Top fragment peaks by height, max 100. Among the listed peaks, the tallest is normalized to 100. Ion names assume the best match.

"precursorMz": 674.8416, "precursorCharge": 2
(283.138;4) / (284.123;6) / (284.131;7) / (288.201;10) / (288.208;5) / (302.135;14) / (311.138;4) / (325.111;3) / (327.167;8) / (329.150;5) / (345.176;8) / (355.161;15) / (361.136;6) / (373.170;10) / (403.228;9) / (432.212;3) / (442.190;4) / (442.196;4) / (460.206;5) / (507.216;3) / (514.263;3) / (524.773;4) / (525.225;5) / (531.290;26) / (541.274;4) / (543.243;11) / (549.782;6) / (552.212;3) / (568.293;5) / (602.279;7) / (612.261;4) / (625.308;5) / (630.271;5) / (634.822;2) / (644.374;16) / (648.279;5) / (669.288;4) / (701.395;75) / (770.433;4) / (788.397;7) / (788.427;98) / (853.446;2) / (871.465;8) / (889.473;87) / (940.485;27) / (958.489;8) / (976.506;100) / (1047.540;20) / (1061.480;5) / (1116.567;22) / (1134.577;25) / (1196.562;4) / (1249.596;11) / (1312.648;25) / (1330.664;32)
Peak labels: y2 +LR 288.201, y3 +D 403.228, y4 +Q 531.290, y5 +L 644.374, y6 +G 701.395, y7 +S 788.427, y8 +T 889.473, y9 +S 976.506, y10 +A 1047.540, y11 +S 1134.577, y12 +N[Deamidated] 1249.596, y12^2+ 625.308, b3 +VN[Deamidated]S 302.135, b4 +A 373.170, b5 +S 460.206, b7 +TS 648.279, b11 1061.480, y4-17 514.263, y8-18 871.465, y9-18 958.489, y11-18 1116.567, b3-18 284.123, b4-18 355.161, b5-18 442.196, b6-18 543.243, b7-18 630.271, a4 345.176, a5 432.212, internal-N[Deamidated]SAS 361.136
Best hit: VN[Deamidated]SASTSGLQDLR (prob. 99%)
Modified residues: deamidation on N2 | Elemental formula: C54H93N17O23 | Calculated mass: 1347.6630 Da | Error: +4.2 ppm | Share of listed intensity explained: 77% | From protein: Internal (Core) protein (A0A6M4B765) | Location: 33-45 | Order not fixed by the main ion series: L12-R13

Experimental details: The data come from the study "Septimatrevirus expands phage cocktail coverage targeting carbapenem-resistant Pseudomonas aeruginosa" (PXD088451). Septimatrevirus and Pbunavirus phages were isolated and characterized for host range against carbapenem-resistant Pseudomonas aeruginosa, cytotoxicity and cocktail stability. Proteomics was used to characterize a purified phage preparation (virion proteins); a single run is deposited. Protease used: trypsin. The peptides were measured on timsTOF HT.